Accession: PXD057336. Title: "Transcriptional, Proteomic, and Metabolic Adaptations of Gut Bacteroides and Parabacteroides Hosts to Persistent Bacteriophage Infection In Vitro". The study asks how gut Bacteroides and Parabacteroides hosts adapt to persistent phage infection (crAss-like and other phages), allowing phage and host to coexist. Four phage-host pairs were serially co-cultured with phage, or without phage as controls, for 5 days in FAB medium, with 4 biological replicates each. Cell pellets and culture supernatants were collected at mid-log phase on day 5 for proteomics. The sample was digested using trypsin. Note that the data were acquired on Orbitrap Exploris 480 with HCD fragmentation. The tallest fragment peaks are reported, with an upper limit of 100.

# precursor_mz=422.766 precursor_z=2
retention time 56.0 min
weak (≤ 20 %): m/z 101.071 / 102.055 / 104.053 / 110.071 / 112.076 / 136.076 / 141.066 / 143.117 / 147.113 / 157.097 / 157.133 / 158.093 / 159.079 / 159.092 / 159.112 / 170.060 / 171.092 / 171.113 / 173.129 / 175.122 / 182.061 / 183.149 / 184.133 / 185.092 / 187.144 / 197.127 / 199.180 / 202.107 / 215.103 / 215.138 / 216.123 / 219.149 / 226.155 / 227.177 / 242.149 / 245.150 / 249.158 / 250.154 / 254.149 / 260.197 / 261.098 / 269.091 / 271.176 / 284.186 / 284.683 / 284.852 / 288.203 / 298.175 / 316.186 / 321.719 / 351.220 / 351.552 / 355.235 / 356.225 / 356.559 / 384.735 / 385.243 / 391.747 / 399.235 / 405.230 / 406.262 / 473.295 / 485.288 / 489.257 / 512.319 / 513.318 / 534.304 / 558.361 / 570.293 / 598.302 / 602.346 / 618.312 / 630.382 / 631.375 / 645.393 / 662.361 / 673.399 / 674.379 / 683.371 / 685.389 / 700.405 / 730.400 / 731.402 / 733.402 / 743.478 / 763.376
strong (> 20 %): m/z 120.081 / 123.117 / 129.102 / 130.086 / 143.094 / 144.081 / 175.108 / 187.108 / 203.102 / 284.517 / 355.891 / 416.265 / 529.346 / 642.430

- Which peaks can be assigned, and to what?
  175.122 y1 +R; 288.203 y2 +I; 416.265 y3 +Q; 529.346 y4 +L; 642.430 y5 +I; 321.719 y5++; 743.478 y6 +T; 203.102 b2 +TT; 316.186 b3 +I; 158.093 y1-NH3; 271.176 y2-NH3; 399.235 y3-NH3; 512.319 y4-NH3; 185.092 b2-H2O; 298.175 b3-H2O; 175.108 a2; 355.235 internal ILQ; 101.071 Q immonium

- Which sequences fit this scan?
  1) TTILQIR, probability 99%

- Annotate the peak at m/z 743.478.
  The peak at m/z 743.478 is the ion y6, which here means the last 6 residues (TILQIR), charge 1+.

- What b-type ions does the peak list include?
  b2 and b3.

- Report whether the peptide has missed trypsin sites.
  There are none.

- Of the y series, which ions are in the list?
  y1, y2, y3, y4, y5 and y6.